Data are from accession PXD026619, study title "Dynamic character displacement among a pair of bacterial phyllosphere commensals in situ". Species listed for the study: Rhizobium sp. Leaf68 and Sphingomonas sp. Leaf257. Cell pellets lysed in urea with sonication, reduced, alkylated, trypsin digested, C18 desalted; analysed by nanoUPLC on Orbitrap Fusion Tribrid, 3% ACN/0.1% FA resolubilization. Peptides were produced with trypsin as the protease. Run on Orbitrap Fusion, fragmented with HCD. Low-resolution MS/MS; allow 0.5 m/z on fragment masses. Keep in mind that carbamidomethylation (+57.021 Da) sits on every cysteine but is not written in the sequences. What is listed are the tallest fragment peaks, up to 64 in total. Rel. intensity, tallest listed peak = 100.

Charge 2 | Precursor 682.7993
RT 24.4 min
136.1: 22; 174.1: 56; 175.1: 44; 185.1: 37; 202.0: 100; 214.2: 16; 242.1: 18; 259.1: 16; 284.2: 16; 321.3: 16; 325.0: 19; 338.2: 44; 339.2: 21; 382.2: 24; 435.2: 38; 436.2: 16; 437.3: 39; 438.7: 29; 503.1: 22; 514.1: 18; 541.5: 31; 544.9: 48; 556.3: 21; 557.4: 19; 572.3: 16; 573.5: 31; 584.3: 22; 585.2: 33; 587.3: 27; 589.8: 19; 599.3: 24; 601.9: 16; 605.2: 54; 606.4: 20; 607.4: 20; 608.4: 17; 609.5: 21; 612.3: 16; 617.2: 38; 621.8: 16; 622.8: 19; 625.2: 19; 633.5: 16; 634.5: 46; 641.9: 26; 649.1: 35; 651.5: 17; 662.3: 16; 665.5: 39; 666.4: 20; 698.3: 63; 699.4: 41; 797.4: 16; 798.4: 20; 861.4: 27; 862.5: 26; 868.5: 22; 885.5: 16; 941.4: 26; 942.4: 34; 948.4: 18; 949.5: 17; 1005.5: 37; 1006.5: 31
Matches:
1. NSGTGSYNM[+15.9949]VYR (99%)
Mods: oxidation on M9
Molecular formula: C56H85N17O21S
Mass error: +1.0 ppm
Explained intensity: 28%
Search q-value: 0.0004
Residues whose order the peaks leave open: N1-S2, Y11-R12
Peak assignments: 338.2 = y_2, 437.3 = y_3, 584.3 = y_4, 698.3 = y_5, 861.4 = y_6, 948.4 = y_7, 1005.5 = y_8, 202.0 = b_2, 259.1 = b_3, 185.1 = b_2-NH3, 242.1 = b_3-NH3, 174.1 = a_2, 136.1 = Imm-Y